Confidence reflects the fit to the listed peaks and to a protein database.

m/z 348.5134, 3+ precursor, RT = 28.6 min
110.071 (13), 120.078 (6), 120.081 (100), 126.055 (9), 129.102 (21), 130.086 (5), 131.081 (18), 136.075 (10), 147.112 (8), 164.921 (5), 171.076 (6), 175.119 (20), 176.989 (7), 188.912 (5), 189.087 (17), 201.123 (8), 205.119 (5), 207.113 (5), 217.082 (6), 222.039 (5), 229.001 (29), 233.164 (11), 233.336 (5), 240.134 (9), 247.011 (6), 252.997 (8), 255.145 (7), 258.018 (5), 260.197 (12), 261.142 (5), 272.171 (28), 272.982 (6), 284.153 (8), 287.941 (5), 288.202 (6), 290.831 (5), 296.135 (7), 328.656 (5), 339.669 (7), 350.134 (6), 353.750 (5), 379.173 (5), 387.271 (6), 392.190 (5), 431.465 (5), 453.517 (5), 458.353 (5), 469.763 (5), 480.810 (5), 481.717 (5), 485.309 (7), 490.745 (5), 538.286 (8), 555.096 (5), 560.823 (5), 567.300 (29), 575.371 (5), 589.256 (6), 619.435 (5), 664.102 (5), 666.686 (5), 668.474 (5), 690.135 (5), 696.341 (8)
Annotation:
| m/z | ion |
|---|---|
| 175.119 | y1 |
| 272.171 | y2 |
| 205.119 | y3^2 |
| 567.300 | y5 |
| 284.153 | y5^2 |
| 696.341 | y6 |
| 392.190 | y7^2 |
| 255.145 | y2-NH3 |
| 339.669 | y6-H2O^2 |
| 233.164 | a2 |
| 296.135 | int. GTH |
| 110.071 | imm. H |
| 120.081 | imm. F |
Call: FLSEGTHPR, probability 0.99
PTMs: none | Elemental formula: C46H70N14O14 | Precursor error: -1.2 ppm | Matched intensity: 40% | Backbone bonds with an ion: 6 of 8 | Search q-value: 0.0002 | Protein match: Uncharacterized protein (CHLRE_09g397200v5, A0A2K3DD34) | Location: 109-117 | Protein's organism: Chlamydomonas reinhardtii | Order not fixed by the main ion series: F1-L2, G5-T6

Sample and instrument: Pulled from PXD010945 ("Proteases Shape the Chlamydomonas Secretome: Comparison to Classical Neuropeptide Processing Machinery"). The biological source of the sample is Chlamydomonas reinhardtii. Sample conditions: material: soluble secretome of mating gametes; extract: SDS-PAGE gel slice, tryptic digest. Peptides were generated by digestion with trypsin. Run on Orbitrap Fusion.